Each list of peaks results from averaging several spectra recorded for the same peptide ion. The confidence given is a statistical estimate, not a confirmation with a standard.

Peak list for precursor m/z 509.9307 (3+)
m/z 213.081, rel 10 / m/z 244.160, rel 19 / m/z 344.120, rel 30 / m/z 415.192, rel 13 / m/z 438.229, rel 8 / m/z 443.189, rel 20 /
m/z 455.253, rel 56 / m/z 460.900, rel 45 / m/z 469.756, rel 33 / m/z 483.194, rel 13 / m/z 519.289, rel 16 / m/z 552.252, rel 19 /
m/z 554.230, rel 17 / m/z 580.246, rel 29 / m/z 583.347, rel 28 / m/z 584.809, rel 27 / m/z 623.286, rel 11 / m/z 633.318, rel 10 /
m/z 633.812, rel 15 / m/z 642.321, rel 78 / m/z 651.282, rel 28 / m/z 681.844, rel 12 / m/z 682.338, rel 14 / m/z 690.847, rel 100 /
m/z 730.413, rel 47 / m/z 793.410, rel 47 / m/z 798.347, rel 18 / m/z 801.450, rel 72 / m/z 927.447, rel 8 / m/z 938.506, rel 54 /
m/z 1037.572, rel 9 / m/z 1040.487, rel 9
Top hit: FPDMVHAFKPNPK (prob. 99%)
Calculated monoisotopic mass: 1526.7704 Da; Bonds covered: 10 of 12; Order taken from the database: P10-N11, P12-K13
Fragment assignments: y2 at 244.160; y4 at 455.253; y5 at 583.347; y6 at 730.413; y7 at 801.450; y8 at 938.506; y8(2+) at 469.756; y9 at 1037.572; y9(2+) at 519.289; y10(2+) at 584.809; y11(2+) at 642.321; y12(2+) at 690.847; y12(3+) at 460.900; b7 at 798.347; y4-NH3 at 438.229; y11-H2O(2+) at 633.318; y12-H2O(2+) at 681.844; internal PD at 213.081; internal PDM at 344.120; internal PDMV at 443.189; internal DMVH at 483.194; internal PDMVH at 580.246; internal PDMVHA at 651.282; y11-H2O(2+) isotope at 633.812; y12-H2O(2+) isotope at 682.338

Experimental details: The sample under study is from Zea mays. Fragmented by CID.